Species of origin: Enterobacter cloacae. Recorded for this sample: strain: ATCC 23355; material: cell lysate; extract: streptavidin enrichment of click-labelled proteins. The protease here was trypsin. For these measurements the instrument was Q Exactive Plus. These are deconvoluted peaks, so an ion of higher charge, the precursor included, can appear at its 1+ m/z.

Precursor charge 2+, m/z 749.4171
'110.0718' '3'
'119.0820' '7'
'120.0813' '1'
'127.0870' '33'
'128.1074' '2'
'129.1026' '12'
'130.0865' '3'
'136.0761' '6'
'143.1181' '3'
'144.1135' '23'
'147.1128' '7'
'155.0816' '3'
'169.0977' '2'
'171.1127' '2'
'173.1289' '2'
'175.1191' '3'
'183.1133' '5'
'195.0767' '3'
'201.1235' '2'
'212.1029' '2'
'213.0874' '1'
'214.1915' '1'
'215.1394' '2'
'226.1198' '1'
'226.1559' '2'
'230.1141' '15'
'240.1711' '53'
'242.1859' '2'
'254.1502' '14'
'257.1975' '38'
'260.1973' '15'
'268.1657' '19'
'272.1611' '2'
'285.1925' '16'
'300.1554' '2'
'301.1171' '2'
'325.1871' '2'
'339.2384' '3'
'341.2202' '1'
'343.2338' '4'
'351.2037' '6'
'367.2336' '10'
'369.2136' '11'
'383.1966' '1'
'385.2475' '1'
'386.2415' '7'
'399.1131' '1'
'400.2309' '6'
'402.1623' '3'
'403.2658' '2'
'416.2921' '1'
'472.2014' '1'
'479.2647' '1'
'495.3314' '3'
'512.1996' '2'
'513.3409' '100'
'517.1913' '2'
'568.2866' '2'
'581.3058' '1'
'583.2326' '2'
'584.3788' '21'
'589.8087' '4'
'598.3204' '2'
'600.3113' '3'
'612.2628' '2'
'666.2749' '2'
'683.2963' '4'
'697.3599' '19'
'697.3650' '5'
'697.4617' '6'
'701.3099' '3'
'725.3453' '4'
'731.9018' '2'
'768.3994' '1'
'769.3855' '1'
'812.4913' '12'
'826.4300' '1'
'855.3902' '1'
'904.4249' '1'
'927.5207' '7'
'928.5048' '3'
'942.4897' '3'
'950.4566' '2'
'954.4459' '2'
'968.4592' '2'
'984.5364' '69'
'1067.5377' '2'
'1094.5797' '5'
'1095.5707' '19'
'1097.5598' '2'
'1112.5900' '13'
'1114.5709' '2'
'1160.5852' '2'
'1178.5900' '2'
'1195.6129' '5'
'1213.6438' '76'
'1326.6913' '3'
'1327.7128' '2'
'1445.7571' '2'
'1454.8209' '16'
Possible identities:
  K(carb)ITQGDDLAPGVLK - 90%
Mods: carbamylation on K1
Molecular formula: C65H112N18O22
Calculated monoisotopic mass: 1496.8199 Da
Intensity explained: 70%
Bond coverage: 11 of 13
Residues the ladder does not order: K1-I2, G11-V12
Fragment assignments: y_5 513.3409, y_12 1213.6438, y_10 984.5364, a_2 257.1975, internal PG-CO 127.0870, a_1 144.1135, y_6 584.3788, y_11-NH3 1095.5707, b_2-NH3 268.1657, b_2 285.1925, y_2 260.1973, internal TQ 230.1141, internal PGV 254.1502, y_11 1112.5900, y_1-H2O 129.1026, y_8 812.4913, b_3-NH3 369.2136, internal PGVL 367.2336, y_9 927.5207, y_1 147.1128, b_3 386.2415, y_7 697.4617, y_11-H2O 1094.5797, internal PG 155.0816, internal TQGD 402.1623, y_1-NH3 130.0865, y_2-H2O 242.1859, internal IT 215.1394, y_12-H2O 2+ 598.3204, internal AP 169.0977, internal TQ-H2O 212.1029, internal APGV 325.1871, internal DLA 300.1554, internal QGD 301.1171, internal APG 226.1198, y_4 416.2921